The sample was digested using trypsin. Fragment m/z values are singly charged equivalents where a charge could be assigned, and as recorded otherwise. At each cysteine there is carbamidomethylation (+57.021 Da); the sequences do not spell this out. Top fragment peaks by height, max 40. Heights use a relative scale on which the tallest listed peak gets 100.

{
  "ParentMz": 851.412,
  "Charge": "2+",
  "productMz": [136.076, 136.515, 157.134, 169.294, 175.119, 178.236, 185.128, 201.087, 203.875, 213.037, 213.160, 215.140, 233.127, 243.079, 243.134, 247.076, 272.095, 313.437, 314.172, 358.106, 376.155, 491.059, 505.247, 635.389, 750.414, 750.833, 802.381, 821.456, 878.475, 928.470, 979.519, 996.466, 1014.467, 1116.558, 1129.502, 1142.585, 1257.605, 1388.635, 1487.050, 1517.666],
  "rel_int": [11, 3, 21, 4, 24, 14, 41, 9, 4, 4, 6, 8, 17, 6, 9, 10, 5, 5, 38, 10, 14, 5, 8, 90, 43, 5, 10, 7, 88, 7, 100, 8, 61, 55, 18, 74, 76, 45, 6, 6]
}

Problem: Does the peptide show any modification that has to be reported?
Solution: Yes, it carries deamidation on N10.

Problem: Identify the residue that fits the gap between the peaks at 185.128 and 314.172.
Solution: The gap amounts to 129.044; the matching residue is glutamate (E) at residue mass 129.043.

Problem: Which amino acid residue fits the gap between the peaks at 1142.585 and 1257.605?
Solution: A difference of 115.020 is observed; it matches aspartate (D), residue mass 115.027.

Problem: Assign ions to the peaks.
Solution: imm Y 136.076, a2 157.134, y1 175.119, b2 185.128, int AE 201.087, int MD 247.076, b3 314.172, y5 635.389, y6 750.414, y13-NH3++ 750.833, y7 821.456, y8 878.475, y9 979.519, y10 1142.585, y11 1257.605

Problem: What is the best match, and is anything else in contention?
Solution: IAEMDYTGAN(deam)SIFLR
Match probability: 0.99
Other contenders: none

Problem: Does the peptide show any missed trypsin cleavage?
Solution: It has none.

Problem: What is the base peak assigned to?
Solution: mz=979.519; ion=y9; description=the last 9 residues (TGANSIFLR), charge 1+